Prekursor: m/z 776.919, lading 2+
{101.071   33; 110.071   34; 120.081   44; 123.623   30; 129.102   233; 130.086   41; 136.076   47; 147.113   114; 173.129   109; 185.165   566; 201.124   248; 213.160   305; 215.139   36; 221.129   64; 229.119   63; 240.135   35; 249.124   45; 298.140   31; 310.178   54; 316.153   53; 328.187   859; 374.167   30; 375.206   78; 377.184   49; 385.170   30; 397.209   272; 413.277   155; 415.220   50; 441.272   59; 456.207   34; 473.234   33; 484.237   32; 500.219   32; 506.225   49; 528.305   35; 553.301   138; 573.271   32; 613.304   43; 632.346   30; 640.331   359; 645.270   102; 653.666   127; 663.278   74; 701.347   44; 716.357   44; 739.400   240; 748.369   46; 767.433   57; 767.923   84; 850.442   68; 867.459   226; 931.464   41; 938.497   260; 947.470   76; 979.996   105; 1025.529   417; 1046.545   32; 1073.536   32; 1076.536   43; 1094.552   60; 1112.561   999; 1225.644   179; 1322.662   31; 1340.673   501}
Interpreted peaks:
| m/z | ion |
|---|---|
| 147.113 | y1 |
| 310.178 | y2 |
| 397.209 | y3 |
| 553.301 | y5 |
| 640.331 | y6 |
| 739.400 | y7 |
| 867.459 | y8 |
| 938.497 | y9 |
| 1025.529 | y10 |
| 1112.561 | y11 |
| 1225.644 | y12 |
| 1340.673 | y13 |
| 213.160 | b2 |
| 328.187 | b3 |
| 441.272 | b4 |
| 528.305 | b5 |
| 129.102 | y1-H2O |
| 130.086 | y1-NH3 |
| 1094.552 | y11-H2O |
| 1322.662 | y13-H2O |
| 185.165 | a2 |
| 413.277 | a4 |
| 173.129 | int. IS-CO |
| 201.124 | int. IS |
| 229.119 | int. DI |
| 298.140 | int. DIS-H2O |
| 316.153 | int. DIS |
| 374.167 | int. SSAQ |
| 415.220 | int. VDIS |
| 101.071 | imm(Q) |
| 136.076 | imm(Y) |
Top candidate: LVDISSAQVSGVSYK
Posterior probability: 0.99
PTMs: none
Monoisotopic mass: 1551.8144 Da
Protein match: Phosphomevalonate dehydratase large subunit (MMP1663, Q6LWP6)
Measured neutral mass: 1551.823 Da
Order taken from the database: L1-V2, G11-V12

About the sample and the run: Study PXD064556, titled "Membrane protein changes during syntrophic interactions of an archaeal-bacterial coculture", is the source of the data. Species listed for the study: Nitratidesulfovibrio vulgaris str. Hildenborough and Methanococcus maripaludis S2. Proteins were proteolysed with trypsin. Spectra were acquired by HCD fragmentation; the instrument was Orbitrap Exploris 480.